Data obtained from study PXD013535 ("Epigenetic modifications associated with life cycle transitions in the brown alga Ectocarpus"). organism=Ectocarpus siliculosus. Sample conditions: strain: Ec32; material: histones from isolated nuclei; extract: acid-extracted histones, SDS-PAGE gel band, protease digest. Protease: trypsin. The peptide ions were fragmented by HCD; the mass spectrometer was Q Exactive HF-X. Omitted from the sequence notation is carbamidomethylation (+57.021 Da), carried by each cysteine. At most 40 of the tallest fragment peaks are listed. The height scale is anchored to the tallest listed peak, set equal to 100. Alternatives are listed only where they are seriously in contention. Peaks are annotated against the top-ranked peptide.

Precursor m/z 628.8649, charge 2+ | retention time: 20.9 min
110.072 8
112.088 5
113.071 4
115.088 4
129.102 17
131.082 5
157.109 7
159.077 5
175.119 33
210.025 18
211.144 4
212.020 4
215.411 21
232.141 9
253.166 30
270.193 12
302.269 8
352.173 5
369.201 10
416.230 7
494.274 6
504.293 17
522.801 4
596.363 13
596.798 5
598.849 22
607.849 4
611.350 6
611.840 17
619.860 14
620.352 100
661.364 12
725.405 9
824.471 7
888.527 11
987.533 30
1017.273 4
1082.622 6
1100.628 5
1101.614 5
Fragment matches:
y1: 175.119
y2: 232.141
y3: 369.201
y5: 596.363
y6: 725.405
y7: 824.471
y8: 987.533
y8++: 494.274
b2: 270.193
b5: 661.364
b7: 888.527
b9: 1082.622
y1-H2O: 157.109
y3-NH3: 352.173
b2-NH3: 253.166
b3-NH3: 416.230
b8-H2O++: 504.293
parent-H2O++: 619.860
parent-NH3++: 620.352
imm(H): 110.072
imm(R-NH3): 112.088
Possible peptides:
- LRYVEVKHGR (confident)
Chemical formula: C56H93N19O14
Intensity explained: 68%
Bonds covered: 7 of 9
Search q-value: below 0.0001
Precursor neutral mass: 1255.715 Da
Residues whose order the peaks leave open: L1-R2, V6-K7